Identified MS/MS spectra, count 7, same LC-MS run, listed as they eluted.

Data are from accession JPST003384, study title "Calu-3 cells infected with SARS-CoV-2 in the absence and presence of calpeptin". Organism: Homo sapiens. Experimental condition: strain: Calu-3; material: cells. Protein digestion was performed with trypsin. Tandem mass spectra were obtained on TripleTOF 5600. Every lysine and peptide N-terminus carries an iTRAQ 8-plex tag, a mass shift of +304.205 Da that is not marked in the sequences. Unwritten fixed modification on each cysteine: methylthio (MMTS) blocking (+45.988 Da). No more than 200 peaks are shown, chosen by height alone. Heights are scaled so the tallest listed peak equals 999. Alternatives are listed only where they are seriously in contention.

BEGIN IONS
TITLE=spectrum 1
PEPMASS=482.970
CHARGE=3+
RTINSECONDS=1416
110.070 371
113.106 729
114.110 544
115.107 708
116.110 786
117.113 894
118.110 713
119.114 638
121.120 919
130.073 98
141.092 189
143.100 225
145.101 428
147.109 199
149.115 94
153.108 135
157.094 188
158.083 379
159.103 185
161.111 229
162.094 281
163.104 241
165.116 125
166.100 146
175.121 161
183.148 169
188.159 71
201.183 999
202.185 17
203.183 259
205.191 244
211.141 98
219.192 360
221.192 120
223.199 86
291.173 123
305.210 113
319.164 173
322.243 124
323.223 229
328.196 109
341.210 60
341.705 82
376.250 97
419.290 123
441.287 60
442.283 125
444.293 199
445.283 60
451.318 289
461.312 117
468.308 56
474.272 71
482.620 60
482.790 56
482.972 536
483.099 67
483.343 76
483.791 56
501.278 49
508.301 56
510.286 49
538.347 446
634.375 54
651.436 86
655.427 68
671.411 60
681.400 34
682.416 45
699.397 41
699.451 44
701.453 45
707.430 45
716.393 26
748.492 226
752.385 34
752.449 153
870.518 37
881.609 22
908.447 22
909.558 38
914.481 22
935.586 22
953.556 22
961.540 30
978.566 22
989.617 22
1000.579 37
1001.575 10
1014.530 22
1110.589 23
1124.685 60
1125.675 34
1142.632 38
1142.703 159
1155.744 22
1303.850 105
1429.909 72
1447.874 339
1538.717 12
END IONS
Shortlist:
  RHTPLSK: confident
Fragment ions:
451.32: y1
538.35: y2
651.44: y3
748.49: y4
461.31: b1
909.56: b5
291.17: b2-NH3++
681.40: b3-H2O
341.21: b3-H2O++
341.71: b3-NH3++
978.57: b6-H2O
482.97: precursor+++
110.07: immonium H
113.11: reporter
114.11: reporter
115.11: reporter
116.11: reporter
117.11: reporter
118.11: reporter
119.11: reporter
121.12: reporter

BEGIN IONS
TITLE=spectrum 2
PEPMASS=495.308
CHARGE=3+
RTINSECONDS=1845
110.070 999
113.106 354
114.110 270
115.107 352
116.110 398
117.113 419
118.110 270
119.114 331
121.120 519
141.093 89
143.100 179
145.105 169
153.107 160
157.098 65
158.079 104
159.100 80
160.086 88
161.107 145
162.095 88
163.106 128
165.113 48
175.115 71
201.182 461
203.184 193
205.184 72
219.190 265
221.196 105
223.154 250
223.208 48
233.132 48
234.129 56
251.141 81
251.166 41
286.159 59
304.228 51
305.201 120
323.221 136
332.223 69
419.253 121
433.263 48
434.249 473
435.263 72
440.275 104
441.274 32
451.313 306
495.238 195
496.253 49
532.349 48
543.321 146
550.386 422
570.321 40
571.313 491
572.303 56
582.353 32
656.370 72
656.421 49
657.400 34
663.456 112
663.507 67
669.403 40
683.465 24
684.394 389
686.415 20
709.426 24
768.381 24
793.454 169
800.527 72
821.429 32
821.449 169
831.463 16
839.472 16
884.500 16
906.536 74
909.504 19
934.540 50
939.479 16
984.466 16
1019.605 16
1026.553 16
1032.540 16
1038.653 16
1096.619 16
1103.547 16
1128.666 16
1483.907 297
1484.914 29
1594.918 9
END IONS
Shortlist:
  EHLHIVK: probable
Source protein: Protein ERGIC-53 (LMAN1, P49257)
Fragment ions:
451.31: y1
550.39: y2
663.46: y3
800.53: y4
434.25: b1
571.31: b2
286.16: b2++
684.39: b3
821.45: b4
934.54: b5
543.32: a2
793.45: a4
906.54: a5
1483.91: precursor
110.07: immonium H
113.11: reporter
114.11: reporter
115.11: reporter
116.11: reporter
117.11: reporter
118.11: reporter
119.11: reporter
121.12: reporter
1484.91: precursor M+1

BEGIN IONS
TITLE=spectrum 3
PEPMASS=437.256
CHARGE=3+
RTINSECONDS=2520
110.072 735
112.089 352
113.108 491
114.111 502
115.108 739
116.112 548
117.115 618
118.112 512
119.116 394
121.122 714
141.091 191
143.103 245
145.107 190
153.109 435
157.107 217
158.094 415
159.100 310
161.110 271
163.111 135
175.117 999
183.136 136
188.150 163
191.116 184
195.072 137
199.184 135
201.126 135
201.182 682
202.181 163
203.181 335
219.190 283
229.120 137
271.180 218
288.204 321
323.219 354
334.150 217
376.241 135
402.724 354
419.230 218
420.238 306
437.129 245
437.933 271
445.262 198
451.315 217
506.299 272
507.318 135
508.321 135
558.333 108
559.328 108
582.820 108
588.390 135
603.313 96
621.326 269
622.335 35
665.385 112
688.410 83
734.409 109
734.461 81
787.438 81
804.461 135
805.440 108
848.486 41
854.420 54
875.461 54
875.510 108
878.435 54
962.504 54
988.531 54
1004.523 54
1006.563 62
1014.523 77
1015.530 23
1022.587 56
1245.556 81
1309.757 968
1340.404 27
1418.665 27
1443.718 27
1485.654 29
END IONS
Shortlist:
  DRIDAFLR: confident
Source protein: Nucleolar protein 6 (NOL6, Q9H6R4)
Fragment ions:
175.12: y1
288.20: y2
506.30: y4
621.33: y5
734.41: y6
420.24: b1
804.46: b4
402.72: b4++
157.11: y1-H2O
158.09: y1-NH3
271.18: y2-NH3
603.31: y5-H2O
558.33: b2-H2O
787.44: b4-NH3
1004.52: b6-H2O
559.33: b7-H2O++
113.11: reporter
114.11: reporter
115.11: reporter
116.11: reporter
117.12: reporter
118.11: reporter
119.12: reporter
121.12: reporter

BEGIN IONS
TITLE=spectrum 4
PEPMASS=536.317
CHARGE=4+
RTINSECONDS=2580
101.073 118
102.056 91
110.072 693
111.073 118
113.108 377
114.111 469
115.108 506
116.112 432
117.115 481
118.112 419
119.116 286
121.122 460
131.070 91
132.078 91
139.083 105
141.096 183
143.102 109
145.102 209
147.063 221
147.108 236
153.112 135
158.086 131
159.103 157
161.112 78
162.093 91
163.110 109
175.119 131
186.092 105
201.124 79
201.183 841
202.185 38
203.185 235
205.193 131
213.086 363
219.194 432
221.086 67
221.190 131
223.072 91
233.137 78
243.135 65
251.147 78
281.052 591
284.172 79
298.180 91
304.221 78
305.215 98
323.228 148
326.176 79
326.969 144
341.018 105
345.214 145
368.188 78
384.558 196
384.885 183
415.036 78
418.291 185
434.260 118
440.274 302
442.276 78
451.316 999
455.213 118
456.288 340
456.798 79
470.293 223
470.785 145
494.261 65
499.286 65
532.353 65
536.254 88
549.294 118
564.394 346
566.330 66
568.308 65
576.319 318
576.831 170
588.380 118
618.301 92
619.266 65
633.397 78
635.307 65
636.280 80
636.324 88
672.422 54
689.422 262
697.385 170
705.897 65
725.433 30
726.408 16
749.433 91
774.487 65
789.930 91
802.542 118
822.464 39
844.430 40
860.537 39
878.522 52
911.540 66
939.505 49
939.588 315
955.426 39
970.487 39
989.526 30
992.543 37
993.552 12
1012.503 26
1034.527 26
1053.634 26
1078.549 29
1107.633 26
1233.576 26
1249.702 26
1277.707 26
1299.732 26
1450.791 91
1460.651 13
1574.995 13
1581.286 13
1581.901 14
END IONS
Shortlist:
  LRDLHPDLEGQLK: confident
Source protein: UDP-glucose:glycoprotein glucosyltransferase 1 (UGGT1, Q9NYU2)
Fragment ions:
451.32: y1
564.39: y2
878.52: y5
418.29: b1
689.42: b3
345.21: b3++
470.29: b5++
576.32: b7++
384.56: b7+++
697.39: b9++
1450.79: b10
789.93: b11++
455.21: int PDLE
102.06: immonium E
110.07: immonium H
113.11: reporter
114.11: reporter
115.11: reporter
116.11: reporter
117.12: reporter
118.11: reporter
119.12: reporter
121.12: reporter

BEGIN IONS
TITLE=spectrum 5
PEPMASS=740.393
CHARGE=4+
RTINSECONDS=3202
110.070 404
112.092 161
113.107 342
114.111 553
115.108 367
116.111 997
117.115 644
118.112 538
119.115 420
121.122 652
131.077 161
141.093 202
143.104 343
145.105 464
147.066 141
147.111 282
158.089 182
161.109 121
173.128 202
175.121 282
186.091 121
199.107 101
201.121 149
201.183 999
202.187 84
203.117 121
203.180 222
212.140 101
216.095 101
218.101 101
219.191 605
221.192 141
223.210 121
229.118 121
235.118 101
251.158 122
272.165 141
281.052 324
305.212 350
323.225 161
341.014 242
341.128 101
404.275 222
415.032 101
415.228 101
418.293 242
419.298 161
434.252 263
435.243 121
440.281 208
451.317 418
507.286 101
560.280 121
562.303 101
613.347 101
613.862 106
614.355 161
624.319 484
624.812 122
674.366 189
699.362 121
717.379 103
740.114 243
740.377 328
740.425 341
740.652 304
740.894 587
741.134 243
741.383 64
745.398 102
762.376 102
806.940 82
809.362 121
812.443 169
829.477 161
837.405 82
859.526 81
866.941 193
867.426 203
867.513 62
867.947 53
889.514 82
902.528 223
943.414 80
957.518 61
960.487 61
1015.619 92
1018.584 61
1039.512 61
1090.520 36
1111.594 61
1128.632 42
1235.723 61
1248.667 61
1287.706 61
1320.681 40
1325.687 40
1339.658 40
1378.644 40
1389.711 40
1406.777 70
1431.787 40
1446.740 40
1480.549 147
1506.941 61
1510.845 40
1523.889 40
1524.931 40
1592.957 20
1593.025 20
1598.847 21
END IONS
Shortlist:
  EQREEAAEVASLDVANIISGSGRPR: probable
Source protein: HIRA-interacting protein 3 (HIRIP3, Q9BW71)
Fragment ions:
175.12: y1
829.48: y8
415.23: y8++
613.86: y12++
806.94: y16++
434.25: b1
562.30: b2
624.32: b8++
866.94: b13++
699.36: y7-NH3
812.44: y8-NH3
305.21: cleaved tag
113.11: reporter
114.11: reporter
115.11: reporter
116.11: reporter
117.12: reporter
118.11: reporter
119.12: reporter
121.12: reporter

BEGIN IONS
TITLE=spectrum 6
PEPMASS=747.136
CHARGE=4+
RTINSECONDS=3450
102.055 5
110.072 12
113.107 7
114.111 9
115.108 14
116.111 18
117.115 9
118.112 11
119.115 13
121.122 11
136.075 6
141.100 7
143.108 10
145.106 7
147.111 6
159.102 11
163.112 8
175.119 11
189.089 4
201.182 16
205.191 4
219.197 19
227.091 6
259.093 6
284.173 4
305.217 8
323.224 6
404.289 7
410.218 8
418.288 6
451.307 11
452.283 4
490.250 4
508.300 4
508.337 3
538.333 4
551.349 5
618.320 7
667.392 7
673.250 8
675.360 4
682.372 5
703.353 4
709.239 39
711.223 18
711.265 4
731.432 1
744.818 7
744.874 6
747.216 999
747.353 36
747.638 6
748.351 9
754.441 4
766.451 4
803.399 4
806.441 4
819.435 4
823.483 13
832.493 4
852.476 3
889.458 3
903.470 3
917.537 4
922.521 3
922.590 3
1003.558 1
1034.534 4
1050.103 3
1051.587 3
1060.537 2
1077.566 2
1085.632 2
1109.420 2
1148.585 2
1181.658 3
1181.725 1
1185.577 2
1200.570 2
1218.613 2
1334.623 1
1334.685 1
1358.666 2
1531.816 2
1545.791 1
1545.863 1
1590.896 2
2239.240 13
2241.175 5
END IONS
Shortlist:
  TFEHVTSEIGAEEAEEVGVEHLLR: probable
Source protein: 26S proteasome non-ATPase regulatory subunit 7 (PSMD7, P51665)
Fragment ions:
175.12: y1
667.39: y5
766.45: y6
823.48: y7
1051.59: y9
1034.53: y19++
682.37: b3
819.44: b4
410.22: b4++
618.32: b8++
703.35: b10++
803.40: b12++
806.44: y7-NH3
102.06: immonium E
110.07: immonium H
113.11: reporter
114.11: reporter
115.11: reporter
116.11: reporter
117.12: reporter
118.11: reporter
119.12: reporter
121.12: reporter

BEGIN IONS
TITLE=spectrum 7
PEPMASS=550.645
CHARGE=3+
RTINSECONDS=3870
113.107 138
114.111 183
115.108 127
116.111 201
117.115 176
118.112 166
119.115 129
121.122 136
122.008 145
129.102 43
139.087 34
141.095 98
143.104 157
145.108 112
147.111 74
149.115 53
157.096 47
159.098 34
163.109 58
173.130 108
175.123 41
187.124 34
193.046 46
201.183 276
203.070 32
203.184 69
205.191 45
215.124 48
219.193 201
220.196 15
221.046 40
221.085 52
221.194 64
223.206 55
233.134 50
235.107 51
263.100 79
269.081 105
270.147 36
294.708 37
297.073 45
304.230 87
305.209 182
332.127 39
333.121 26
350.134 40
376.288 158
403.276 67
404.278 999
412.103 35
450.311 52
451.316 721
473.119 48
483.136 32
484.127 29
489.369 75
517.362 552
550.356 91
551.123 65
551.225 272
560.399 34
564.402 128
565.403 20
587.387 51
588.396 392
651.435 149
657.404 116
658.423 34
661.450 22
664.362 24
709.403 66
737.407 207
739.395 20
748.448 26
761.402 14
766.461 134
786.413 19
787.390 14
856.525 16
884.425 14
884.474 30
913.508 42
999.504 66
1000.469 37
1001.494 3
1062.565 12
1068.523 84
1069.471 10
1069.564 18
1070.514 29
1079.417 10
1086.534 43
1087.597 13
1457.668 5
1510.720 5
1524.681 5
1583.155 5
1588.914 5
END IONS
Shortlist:
  VIACFDSLK: confident
Fragment ions:
451.32: y1
564.40: y2
651.44: y3
766.46: y4
404.28: b1
517.36: b2
588.40: b3
737.41: b4
884.47: b5
999.50: b6
1086.53: b7
748.45: y4-H2O
1068.52: b7-H2O
376.29: a1
489.37: a2
560.40: a3
709.40: a4
235.11: int FD-CO
263.10: int FD
297.07: int CF
350.13: int FDS
412.10: int CFD
483.14: int ACFD
113.11: reporter
114.11: reporter
115.11: reporter
116.11: reporter
117.12: reporter
118.11: reporter
119.12: reporter
121.12: reporter
565.40: y2 M+1